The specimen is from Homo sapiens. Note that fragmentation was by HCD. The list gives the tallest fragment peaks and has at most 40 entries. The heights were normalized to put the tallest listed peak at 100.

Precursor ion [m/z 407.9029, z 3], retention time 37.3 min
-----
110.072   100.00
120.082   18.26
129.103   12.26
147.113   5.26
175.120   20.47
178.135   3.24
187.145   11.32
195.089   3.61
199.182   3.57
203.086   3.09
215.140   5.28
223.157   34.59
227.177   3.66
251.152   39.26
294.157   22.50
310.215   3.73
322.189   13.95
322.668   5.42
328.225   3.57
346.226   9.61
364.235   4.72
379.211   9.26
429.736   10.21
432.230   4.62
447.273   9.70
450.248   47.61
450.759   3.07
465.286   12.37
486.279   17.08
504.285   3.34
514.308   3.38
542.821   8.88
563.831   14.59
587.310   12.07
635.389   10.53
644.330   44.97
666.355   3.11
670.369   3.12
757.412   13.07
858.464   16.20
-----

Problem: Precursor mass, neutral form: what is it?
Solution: Result 1220.687 Da; calc: (m/z − 1.00728) × 3.

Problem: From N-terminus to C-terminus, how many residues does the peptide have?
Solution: The peptide is 10 residues long.

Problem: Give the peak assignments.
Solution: 175.120 (y1), 322.189 (y2), 450.248 (y3), 587.310 (y4), 294.157 (y4 2+), 644.330 (y5), 322.668 (y5 2+), 757.412 (y6), 379.211 (y6 2+), 858.464 (y7), 429.736 (y7 2+), 486.279 (y8 2+), 542.821 (y9 2+), 251.152 (b2), 364.235 (b3), 465.286 (b4), 635.389 (b6), 450.759 (b8 2+), 346.226 (b3-H2O), 447.273 (b4-H2O), 223.157 (a2), 187.145 (int LT-CO), 195.089 (int GH), 199.182 (int LL-CO), 215.140 (int LT), 227.177 (int LL), 310.215 (int LLT-H2O), 328.225 (int LLT), 110.072 (H immonium), 120.082 (F immonium)

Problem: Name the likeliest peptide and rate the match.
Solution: HLLTLGHQFR
Match confidence: 99%

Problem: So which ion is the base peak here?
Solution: Peak at m/z 110.072, assigned H immonium: the immonium ion of histidine.